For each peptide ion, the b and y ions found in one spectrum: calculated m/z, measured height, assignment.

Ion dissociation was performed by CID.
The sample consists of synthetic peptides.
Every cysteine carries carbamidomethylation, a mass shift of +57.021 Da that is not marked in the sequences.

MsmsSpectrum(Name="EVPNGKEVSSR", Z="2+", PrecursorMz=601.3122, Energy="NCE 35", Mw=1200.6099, mz_values=[973.506,876.453,762.410,705.389,577.294,536.791,487.257,448.251,438.730,349.183], intensity_values=[70,10,30,10,40,120,999,30,10,20], assignment=["y9","y8","y7","y6","y5","y10++","y9++","y4","y8++","y3"])

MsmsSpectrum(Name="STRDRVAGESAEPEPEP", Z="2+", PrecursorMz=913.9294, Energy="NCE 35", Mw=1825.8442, mz_values=[1482.671,1367.644,1259.597,1130.555,1041.437,972.486,870.413,856.398,855.373,843.443,819.890,791.876,786.422,768.341,743.350,741.839,697.304,678.829,630.302,616.316,568.261,565.781,486.746,471.209,460.215,345.188,342.166], intensity_values=[20,140,240,70,20,50,40,789,20,50,20,30,20,10,999,10,10,60,190,50,140,40,50,20,100,10,90], assignment=["y14","y13","b12","b11","y10","b9","y16++","b16++","y8","b8","y15++","b15++","b7","y7","b14++","y14++","y6","b13++","b12++","b5","y5","b11++","b9++","y4","b4","b3","y3"])

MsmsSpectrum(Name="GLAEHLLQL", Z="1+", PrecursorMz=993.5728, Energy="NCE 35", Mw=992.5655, mz_values=[862.478,823.467,752.430,734.420,623.388,621.336,508.251], intensity_values=[999,60,30,789,120,500,120], assignment=["b8","y7","y6","b7","y5","b6","b5"])

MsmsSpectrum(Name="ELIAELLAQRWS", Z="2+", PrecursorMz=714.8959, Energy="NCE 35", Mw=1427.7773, mz_values=[1186.658,1137.663,1073.574,1002.537,981.562,873.494,853.503,782.466,760.410,669.382,662.375,650.375,647.326,593.833,576.289,569.335,556.298,448.230,427.255,356.218,292.129,243.134], intensity_values=[20,959,60,50,190,80,270,270,130,200,849,90,320,40,330,999,60,260,20,50,160,20], assignment=["y10","b10","y9","y8","b9","y7","b8","b7","y6","b6","b11++","y11++","y5","y10++","y4","b10++","b5","y3","b4","b3","y2","b2"])

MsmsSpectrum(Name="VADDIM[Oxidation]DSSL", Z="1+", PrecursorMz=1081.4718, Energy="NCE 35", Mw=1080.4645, mz_values=[982.403,950.377,911.366,863.345,796.339,776.313,681.312,661.286,568.228,514.251,421.193,401.167], intensity_values=[45,999,136,885,45,874,182,522,579,238,11,79], assignment=["y9","b9","y8","b8","y7","b7","y6","b6","y5","b5","y4","b4"])

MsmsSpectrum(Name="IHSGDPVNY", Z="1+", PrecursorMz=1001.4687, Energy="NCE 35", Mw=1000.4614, mz_values=[888.385,820.395,751.326,706.352,664.294,607.272,510.231,492.245,395.204,338.182,296.124], intensity_values=[230,999,430,639,90,70,799,679,10,40,40], assignment=["y8","b8","y7","b7","y6","y5","b5","y4","b4","b3","y2"])

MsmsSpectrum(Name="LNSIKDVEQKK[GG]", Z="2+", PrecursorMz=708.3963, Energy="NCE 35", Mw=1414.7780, mz_values=[1188.658,1155.637,1101.626,1027.542,988.542,899.483,860.447,770.441,745.420,671.372,651.854,646.352,594.833,578.322,556.345,551.317,517.309,514.275,494.775,428.250,389.251,385.724,336.190,315.166,278.676,261.156,228.134], intensity_values=[130,669,140,300,859,549,999,340,450,360,679,370,739,40,50,140,350,20,220,80,380,40,10,230,50,549,110], assignment=["y9","b10","y8","b9","y7","b8","y6","b7","y5","b6","y10++","y4","y9++","b10++","b5","y8++","y3","b9++","y7++","b4","y2","b7++","b6++","b3","b5++","y1","b2"])

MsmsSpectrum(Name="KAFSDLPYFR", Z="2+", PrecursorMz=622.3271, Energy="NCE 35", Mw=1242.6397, mz_values=[1115.552,1069.535,1044.515,922.467,897.446,810.414,759.404,695.388,662.351,582.303,549.267,535.271,522.761,485.251,434.240,348.197,347.208,322.187,200.139], intensity_values=[859,70,889,50,559,310,20,999,290,889,470,10,20,60,50,20,70,30,50], assignment=["y9","b9","y8","b8","y7","y6","b7","y5","b6","y4","b5","b9++","y8++","y3","b4","y5++","b3","y2","b2"])

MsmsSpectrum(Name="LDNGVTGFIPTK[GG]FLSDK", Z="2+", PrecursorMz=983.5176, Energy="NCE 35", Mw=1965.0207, mz_values=[1617.864,1504.779,1467.784,1366.737,1357.711,1309.715,1162.647,1049.563,952.510,926.976,917.473,910.465,869.462,852.951,851.462,812.441,804.389,783.930,752.893,734.396,657.320,655.361,609.324,600.299,581.827,499.251,462.256,400.183,349.172], intensity_values=[30,20,360,260,30,100,290,999,40,110,170,30,90,30,40,60,70,20,10,40,20,10,70,20,20,30,30,10,40], assignment=["b14","b13","y12","y11","b12","y10","y9","y8","y7","y16++","b9","b16++","y15++","b15++","y6","y14++","b8","y13++","b13++","y12++","b7","y10++","y5","b6","y9++","b5","y4","b4","y3"])

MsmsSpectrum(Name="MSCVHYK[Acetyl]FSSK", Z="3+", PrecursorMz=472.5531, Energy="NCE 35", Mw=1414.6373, mz_values=[801.414,642.806,599.290,519.274,401.211,219.080], intensity_values=[10,999,220,30,20,10], assignment=["y6","y10++","y9++","y8++","y6++","b2"])